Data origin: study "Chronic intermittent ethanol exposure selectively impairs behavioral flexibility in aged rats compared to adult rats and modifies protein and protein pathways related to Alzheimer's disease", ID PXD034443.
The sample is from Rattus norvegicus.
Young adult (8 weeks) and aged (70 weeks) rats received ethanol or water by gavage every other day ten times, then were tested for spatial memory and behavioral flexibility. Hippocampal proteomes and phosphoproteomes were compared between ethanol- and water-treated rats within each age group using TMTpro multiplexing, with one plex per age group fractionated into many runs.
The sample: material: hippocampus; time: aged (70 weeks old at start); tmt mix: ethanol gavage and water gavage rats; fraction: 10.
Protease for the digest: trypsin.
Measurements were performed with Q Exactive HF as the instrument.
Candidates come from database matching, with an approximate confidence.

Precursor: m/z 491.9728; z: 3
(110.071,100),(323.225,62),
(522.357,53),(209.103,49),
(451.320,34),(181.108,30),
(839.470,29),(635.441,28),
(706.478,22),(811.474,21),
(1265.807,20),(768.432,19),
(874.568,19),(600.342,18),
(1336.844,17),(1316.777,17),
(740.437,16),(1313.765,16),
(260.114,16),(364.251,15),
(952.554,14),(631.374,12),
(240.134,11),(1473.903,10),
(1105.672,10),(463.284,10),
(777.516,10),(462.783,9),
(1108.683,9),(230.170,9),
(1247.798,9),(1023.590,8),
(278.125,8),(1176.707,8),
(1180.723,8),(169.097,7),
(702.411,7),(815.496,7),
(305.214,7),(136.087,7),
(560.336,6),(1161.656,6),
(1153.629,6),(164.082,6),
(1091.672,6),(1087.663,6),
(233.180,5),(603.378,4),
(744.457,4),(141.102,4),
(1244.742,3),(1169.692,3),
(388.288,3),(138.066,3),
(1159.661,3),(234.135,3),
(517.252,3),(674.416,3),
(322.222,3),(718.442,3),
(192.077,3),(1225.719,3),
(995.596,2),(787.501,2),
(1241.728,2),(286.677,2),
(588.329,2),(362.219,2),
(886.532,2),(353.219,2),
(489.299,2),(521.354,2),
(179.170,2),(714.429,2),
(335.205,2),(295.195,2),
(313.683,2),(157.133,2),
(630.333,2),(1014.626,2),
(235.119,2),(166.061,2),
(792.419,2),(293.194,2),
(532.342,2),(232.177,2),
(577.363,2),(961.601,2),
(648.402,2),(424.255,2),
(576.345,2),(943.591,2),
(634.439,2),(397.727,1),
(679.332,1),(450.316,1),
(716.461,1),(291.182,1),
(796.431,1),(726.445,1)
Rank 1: [+304.2071]-HASPAALAK[+304.2071]
Confidence: very high, 99%
Modifications: a TMTpro tag on the N-terminus and a TMTpro tag on K9 | Bond coverage: 7 of 8 | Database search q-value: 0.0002 | Protein match: Copine 4 (Cpne4, A0ABK0LVU1) | Protein positions: 531-539 | Taxon: Rattus norvegicus | Precursor neutral mass: 1472.897 Da | Order not shown by the fragments: H1-A2
Identified fragments: {"imm. H": 110.071, "internal-PAA": 240.134, "whole tag": 305.214, "internal-PAAL": 353.219, "internal-PAALA": 424.255, "y1": 451.320, "y2": 522.357, "b3": 600.342, "y3": 635.441, "y4": 706.478, "a5": 740.437, "b5": 768.432, "y5": 777.516, "a6": 811.474, "b6": 839.470, "y6": 874.568, "y7-H2O": 943.591, "b7": 952.554, "y7": 961.601, "a8": 995.596, "y8-H2O": 1014.626, "b8": 1023.590, "parent": 1473.903}